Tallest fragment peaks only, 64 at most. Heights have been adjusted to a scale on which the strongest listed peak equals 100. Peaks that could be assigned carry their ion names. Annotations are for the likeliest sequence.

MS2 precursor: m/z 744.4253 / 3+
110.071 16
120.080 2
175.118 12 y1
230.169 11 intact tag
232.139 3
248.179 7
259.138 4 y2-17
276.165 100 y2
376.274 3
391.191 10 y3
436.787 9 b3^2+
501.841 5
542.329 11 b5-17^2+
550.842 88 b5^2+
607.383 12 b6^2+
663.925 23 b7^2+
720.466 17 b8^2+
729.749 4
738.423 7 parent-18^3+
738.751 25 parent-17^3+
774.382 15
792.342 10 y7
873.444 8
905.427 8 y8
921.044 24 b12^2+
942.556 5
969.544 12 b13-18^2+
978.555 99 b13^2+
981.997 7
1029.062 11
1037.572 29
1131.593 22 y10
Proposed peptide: [TMT6plex]-RK[TMT6plex]EIDLLLGQTDDTR
Confidence: 0.99
Modifications: a TMT 6/10/11-plex tag on the N-terminus and a TMT 6/10/11-plex tag on K2; Formula: C90[13C]8H169N25[15N]2O31; Explained intensity: 81%; Backbone bonds with an ion: 8 of 14; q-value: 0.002; Measured neutral mass: 2230.254 Da; Residues whose order the peaks leave open: R1-E3, I4-D5, G9-D12

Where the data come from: The sample analysed here came from Homo sapiens. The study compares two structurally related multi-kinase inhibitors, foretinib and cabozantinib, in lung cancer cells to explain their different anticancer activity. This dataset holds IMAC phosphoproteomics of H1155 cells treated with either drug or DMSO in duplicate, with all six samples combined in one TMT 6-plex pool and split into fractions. Recorded for this sample: strain: NCI-H1155; material: cells; health: lung cancer cell line; dose: 1 µM; time: 3 h; extract: IMAC phosphopeptide enrichment; tmt channels: DMSO vehicle, foretinib, cabozantinib (duplicates each). The protein sample was treated with trypsin for digestion. Spectrometer: Q Exactive.